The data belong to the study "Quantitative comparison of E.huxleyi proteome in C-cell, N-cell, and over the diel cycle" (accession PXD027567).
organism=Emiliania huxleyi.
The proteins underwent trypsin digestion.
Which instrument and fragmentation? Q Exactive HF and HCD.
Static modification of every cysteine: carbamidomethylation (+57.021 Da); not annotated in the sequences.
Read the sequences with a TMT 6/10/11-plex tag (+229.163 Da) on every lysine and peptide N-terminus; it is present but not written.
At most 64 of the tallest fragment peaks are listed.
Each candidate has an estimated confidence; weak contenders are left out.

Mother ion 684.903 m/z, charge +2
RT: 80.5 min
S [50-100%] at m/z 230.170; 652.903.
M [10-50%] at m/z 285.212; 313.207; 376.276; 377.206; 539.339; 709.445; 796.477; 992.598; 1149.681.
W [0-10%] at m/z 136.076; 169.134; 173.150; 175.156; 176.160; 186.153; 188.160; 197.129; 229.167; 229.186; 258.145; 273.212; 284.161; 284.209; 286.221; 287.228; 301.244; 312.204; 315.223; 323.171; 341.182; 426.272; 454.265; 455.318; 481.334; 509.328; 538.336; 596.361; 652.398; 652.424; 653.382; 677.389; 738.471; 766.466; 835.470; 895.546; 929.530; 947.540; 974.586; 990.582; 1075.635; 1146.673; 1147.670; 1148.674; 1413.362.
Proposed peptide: M[Oxidation]PVSGIYK
Posterior probability: 99%
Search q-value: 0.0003
Annotated peaks:
376.276  y1
539.339  y2
652.424  y3
709.445  y4
796.477  y5
895.546  y6
992.598  y7
377.206  b1
974.586  y7-18
509.328  b3-64
596.361  b4-64
653.382  b5-64
766.466  b6-64
929.530  b7-64
652.903  precursor-64^2
258.145  int(SGI)
284.161  int(PVS)
341.182  int(PVSG)
454.265  int(PVSGI)
136.076  imm. Y
230.170  intact tag